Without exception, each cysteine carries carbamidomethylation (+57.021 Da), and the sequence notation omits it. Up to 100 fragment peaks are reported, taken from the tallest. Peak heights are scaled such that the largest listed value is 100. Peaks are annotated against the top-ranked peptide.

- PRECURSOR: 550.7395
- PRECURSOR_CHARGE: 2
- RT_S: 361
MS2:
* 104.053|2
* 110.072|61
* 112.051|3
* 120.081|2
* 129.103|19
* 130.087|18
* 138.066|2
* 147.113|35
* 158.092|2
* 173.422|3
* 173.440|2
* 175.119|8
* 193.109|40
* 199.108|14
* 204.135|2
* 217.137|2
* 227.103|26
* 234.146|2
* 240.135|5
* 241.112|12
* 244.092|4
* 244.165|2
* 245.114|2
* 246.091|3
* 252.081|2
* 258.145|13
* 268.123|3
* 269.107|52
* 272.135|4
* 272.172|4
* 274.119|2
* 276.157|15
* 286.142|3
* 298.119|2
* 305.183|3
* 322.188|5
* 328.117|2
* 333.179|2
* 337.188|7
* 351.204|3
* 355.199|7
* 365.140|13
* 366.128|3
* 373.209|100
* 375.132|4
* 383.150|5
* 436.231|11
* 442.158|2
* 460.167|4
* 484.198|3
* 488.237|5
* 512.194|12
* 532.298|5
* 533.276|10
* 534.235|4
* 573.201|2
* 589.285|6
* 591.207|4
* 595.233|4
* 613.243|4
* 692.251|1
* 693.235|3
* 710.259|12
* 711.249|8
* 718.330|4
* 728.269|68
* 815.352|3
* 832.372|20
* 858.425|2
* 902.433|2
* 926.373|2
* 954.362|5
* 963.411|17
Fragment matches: 147.11 is y1, 276.16 is y2, 373.21 is y3, 488.24 is y4, 589.29 is y5, 718.33 is y6, 832.37 is y7, 963.41 is y8, 269.11 is b2, 383.15 is b3, 512.19 is b4, 613.24 is b5, 728.27 is b6, 954.36 is b8, 129.10 is y1-18, 130.09 is y1-17, 258.15 is y2-18, 355.20 is y3-18, 286.14 is y5-18(2+), 815.35 is y7-17, 365.14 is b3-18, 366.13 is b3-17, 595.23 is b5-18, 298.12 is b5-18(2+), 710.26 is b6-18, 711.25 is b6-17, 241.11 is a2, 484.20 is a4, 926.37 is a8, 199.11 is internal PE-28, 227.10 is internal PE, 244.09 is internal NE, 246.09 is internal MN, 375.13 is internal MNE, 460.17 is internal NETD, 104.05 is Imm-M, 110.07 is Imm-H
Top candidate: HMNETDPEK
Est. probability: 99%
Explained intensity: 78% | Bond coverage: 8 of 8 | Measured neutral mass: 1099.464 Da | Residues whose order the peaks leave open: none

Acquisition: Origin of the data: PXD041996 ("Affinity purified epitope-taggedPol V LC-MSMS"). The sample originates from Arabidopsis thaliana. Sample details: strain: T87 cell line; material: cultured cells; genotype: stably expressing 3xFLAG-10xHis-NRPE1 and GFP; extract: anti-FLAG affinity purified Pol V complex; medium: JPL3 medium. Digest: trypsin. Setup: Q Exactive, HCD.